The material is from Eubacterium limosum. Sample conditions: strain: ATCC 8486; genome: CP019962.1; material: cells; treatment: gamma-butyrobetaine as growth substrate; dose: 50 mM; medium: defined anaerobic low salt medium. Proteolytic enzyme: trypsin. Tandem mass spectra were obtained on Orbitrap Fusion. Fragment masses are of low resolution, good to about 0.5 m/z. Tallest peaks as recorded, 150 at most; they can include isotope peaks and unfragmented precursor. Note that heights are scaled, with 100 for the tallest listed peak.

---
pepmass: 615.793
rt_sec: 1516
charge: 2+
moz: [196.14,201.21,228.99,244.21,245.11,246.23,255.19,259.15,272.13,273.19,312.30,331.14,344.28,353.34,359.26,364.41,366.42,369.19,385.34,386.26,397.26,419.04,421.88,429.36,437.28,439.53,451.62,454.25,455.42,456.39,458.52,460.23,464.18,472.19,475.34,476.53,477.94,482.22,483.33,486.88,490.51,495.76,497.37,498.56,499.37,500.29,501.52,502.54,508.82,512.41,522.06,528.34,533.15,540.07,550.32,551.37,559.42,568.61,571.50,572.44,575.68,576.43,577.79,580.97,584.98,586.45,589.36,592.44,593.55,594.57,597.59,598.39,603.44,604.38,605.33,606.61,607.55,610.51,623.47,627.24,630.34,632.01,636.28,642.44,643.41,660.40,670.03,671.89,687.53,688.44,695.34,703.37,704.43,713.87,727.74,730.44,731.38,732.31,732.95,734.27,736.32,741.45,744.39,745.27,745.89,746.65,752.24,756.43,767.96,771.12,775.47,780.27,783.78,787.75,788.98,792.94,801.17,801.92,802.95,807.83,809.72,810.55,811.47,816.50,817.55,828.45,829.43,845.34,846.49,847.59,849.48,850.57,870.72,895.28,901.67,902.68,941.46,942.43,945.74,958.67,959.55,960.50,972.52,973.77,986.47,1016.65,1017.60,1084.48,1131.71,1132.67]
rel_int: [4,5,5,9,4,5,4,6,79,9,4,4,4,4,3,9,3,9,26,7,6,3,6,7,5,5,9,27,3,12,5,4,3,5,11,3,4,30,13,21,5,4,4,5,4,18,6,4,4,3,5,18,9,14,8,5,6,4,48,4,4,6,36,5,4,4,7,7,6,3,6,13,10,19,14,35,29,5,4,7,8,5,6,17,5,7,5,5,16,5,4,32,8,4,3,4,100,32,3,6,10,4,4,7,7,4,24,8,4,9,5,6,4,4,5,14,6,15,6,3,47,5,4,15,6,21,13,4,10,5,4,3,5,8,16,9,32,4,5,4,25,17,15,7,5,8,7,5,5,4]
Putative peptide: EEAGIC[+57.0215]N[+0.9840]AIPR
Confidence: almost certain, 98%
Not ruled out: none close
Elemental formula: C50H83N15O19S
Calculated mass: 1229.5710 Da
Explained intensity: 43%
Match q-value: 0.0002
What each peak is: 731.38: y_6, 272.13: y_2, 571.50: y_5, 606.61: precursor-H2O++, 941.46: b_9-H2O, 732.31: y_6 isotope, 482.22: b_5-H2O, 385.34: y_3, 959.55: b_9, 486.88: y_9++, 828.45: b_8-H2O, 500.29: b_5, 960.50: b_9 isotope, 642.44: b_6-H2O, 901.67: y_8, 972.52: y_9, 829.43: b_8-H2O isotope, 483.33: b_5-H2O isotope, 456.39: y_4, 846.49: b_8, 902.68: y_8 isotope, 451.62: y_8++, 369.19: b_4-H2O, 386.26: y_3 isotope, 660.40: b_6, 259.15: b_2, 775.47: b_7, 847.59: b_8 isotope, 643.41: b_6-H2O isotope, 572.44: y_5 isotope, 359.26: a_4